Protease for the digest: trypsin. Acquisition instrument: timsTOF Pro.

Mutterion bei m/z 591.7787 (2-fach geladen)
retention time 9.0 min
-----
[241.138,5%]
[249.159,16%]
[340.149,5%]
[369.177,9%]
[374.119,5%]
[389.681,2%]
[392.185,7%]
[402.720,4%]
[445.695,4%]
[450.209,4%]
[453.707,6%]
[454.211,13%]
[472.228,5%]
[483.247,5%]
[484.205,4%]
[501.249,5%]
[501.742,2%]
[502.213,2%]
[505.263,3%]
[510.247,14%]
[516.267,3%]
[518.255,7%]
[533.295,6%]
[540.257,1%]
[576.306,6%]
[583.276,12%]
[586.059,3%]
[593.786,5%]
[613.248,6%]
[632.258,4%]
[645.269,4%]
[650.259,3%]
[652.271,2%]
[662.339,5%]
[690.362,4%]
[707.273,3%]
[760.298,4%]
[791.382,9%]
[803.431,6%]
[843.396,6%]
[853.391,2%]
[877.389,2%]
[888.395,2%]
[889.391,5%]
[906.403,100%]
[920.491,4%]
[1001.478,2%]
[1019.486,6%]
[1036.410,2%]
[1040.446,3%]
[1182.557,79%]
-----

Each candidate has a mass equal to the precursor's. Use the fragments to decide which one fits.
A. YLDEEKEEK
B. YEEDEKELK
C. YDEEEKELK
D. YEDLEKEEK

Chosen: A (YLDEEKEEK). The matched b and y ions number 11 for A, 2 for B, 2 for C and 7 for D.

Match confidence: almost certain
What each peak is:
mz,ion
533.295,y4
662.339,y5
791.382,y6
906.403,y7
453.707,y7^2
1019.486,y8
510.247,y8^2
392.185,b3
650.259,b5
389.681,b6^2
454.211,b7^2
516.267,y4-17
888.395,y7-18
1001.478,y8-18
501.249,y8-18^2
501.742,y8-17^2
632.258,b5-18
889.391,b7-18
445.695,b7-17^2
249.159,a2
583.276,parent-17^2
1182.557,parent
374.119,int DEE
502.213,int DEEK